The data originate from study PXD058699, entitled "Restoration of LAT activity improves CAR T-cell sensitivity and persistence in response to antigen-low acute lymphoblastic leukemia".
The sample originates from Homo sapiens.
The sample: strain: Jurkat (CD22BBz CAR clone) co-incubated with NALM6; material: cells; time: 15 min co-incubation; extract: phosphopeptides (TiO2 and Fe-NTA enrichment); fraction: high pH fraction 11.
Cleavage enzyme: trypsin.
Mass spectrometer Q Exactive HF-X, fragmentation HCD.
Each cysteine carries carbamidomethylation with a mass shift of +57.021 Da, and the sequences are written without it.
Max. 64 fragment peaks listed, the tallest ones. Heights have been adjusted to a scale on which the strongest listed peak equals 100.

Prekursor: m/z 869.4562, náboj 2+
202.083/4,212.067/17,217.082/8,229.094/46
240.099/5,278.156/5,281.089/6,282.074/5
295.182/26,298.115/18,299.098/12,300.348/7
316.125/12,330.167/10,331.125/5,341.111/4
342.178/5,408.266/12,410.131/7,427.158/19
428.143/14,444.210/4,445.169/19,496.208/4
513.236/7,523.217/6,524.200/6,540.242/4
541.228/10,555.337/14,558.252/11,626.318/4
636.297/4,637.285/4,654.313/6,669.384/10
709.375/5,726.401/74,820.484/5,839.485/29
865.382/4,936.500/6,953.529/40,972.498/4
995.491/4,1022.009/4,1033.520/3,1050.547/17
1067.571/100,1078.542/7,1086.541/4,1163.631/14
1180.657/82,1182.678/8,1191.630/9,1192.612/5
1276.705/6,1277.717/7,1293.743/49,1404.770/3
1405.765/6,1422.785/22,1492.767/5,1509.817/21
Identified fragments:
1067.571 y9
1180.657 y10
726.401 y6
1293.743 y11
229.094 b2
953.529 y8
839.485 y7
295.182 y2
1422.785 y12
1509.817 y13
427.158 b4-H2O
445.169 b4
298.115 b3-H2O
212.067 b2-NH3
1050.547 y9-NH3
555.337 y4
1163.631 y10-NH3
428.143 b4-NH3
408.266 y3
316.125 b3
299.098 b3-NH3
558.252 b5
330.167 internal SEL
669.384 y5
541.228 b5-NH3
217.082 internal SE
1277.717 y11-NH3 iso1
654.313 b6-NH3
1276.705 y11-NH3
1405.765 y12-NH3
936.500 y8-NH3
331.125 internal NSE
709.375 y6-NH3
278.156 y2-NH3
342.178 internal LNN
444.210 internal NSEL
540.242 b5-H2O
202.083 internal NS
995.491 b9-NH3
1404.770 y12-H2O
Proposed sequence: NNSELLNNLGNFINR[+6.0201]
Estimated probability: 0.99
PTMs: a heavy SILAC label on R15
Molecular formula: C67[13C]6H118N24O25
Calculated mass: 1736.8901 Da
Intensity explained: 86%
Bonds covered: 12 of 14
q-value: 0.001
Organism: Homo sapiens
Precursor neutral mass: 1736.898 Da
Residues whose order the peaks leave open: N14-R15